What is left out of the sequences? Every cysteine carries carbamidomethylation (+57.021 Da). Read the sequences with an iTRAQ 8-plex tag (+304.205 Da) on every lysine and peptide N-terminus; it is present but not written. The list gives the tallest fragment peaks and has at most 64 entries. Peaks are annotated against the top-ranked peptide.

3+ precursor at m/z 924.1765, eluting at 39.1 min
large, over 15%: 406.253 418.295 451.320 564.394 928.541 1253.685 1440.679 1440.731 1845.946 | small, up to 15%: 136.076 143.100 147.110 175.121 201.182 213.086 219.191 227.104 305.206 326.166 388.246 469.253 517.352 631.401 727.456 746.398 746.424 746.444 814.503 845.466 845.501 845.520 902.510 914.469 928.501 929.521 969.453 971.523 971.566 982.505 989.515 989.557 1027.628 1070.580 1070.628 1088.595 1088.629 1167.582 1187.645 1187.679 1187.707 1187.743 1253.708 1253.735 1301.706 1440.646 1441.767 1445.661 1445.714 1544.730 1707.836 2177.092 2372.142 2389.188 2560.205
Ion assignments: 136.076 immonium Y, 418.295 b1, 451.320 y1, 564.394 y2, 631.401 b3, 727.456 y3, 746.444 b4, 814.503 y4, 845.501 b5, 902.510 b6, 928.541 y5, 989.557 b7, 1027.628 y6, 1070.628 b8-H2O, 1088.629 b8, 1187.707 b9, 1253.708 y8
Interpretation: LVNDVGSVVNTDPEVNSYLK
Match confidence: 0.99
Other possibilities: n/a
Formula: C108[13C]14H200N30[15N]2O40 | Error: +2.4 ppm | Explained intensity: 27% | Backbone bonds with an ion: 15 of 19 | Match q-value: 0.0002 | Observed mass: 2769.508 Da | Order not shown by the fragments: V2-N3, N10-D12, P13-E14

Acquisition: The sample material stems from Arachis hypogaea. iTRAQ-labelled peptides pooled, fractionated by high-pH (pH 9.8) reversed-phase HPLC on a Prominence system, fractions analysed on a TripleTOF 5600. Conditions of this sample: run type: fraction series; material: shell; extract: high-pH reversed-phase peptide fraction; itraq channels: mixed treatment conditions. Enzyme: trypsin. The instrument in this experiment was TripleTOF 5600.